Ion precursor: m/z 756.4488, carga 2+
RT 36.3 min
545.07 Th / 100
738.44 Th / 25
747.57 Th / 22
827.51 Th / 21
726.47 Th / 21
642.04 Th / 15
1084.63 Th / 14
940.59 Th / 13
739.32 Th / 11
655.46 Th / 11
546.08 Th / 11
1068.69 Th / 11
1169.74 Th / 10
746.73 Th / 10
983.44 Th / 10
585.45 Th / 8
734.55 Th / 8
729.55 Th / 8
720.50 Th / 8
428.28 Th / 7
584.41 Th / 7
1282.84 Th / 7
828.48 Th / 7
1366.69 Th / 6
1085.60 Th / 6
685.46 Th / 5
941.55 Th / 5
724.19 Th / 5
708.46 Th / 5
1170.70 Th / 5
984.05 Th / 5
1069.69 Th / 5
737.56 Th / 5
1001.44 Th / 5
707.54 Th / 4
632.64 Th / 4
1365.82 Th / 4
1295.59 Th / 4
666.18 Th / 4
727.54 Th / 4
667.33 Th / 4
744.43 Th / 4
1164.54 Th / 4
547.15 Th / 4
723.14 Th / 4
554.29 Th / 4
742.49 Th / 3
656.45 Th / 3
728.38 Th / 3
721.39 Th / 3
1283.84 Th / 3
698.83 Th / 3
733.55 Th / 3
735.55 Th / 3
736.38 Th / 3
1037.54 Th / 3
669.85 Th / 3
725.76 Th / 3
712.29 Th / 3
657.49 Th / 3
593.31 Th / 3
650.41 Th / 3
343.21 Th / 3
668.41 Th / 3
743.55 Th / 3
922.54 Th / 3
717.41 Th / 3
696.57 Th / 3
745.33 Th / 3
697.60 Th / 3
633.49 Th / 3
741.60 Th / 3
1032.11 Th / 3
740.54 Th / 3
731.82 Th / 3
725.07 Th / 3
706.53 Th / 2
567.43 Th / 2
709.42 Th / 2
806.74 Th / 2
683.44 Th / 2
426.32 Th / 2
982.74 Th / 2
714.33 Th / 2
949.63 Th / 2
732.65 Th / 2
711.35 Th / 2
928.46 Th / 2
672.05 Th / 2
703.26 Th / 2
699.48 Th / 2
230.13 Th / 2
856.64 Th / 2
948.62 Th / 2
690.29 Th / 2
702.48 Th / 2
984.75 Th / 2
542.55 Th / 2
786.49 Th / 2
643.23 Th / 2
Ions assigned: p-H2O++ = 747.57; y8 = 827.51; y7 = 726.47; y12++ = 642.04; b10 = 1084.63; y9 = 940.59; y6 = 655.46; y10 = 1068.69; y11 = 1169.74; y11++ = 585.45; y4 = 428.28; y5 = 584.41; y12 = 1282.84; y8 M+1 = 828.48; b10 M+1 = 1085.60; b6 = 685.46; y9 M+1 = 941.55; y11 M+1 = 1170.70; y10 M+1 = 1069.69; b13 = 1365.82; y7 M+1 = 727.54; b5-H2O = 554.29; y6 M+1 = 656.45; y12 M+1 = 1283.84; b3 = 343.21; b4-H2O = 426.32; b9 = 928.46; b2 = 230.13; b7 = 786.49
Putative peptide: TQLTQLTAARPLAK
ID confidence: 99%
Calculated mass: 1510.8831 Da; Intensity explained: 38%; Cleavages seen: 10 of 13; Protein: Uncharacterized protein (CHLRE_11g478800v5, A0A2K3D8I4); Species: Chlamydomonas reinhardtii; Precursor neutral mass: 1510.883 Da; Cleavage: one end was not made by the enzyme

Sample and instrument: Material from Chlamydomonas reinhardtii was analysed. Sample details: run type: fraction series; material: whole cells; fraction: 50. Cleaved with trypsin. Fragmented by CID. Fragments were measured at unit resolution, so match them within 0.5 m/z.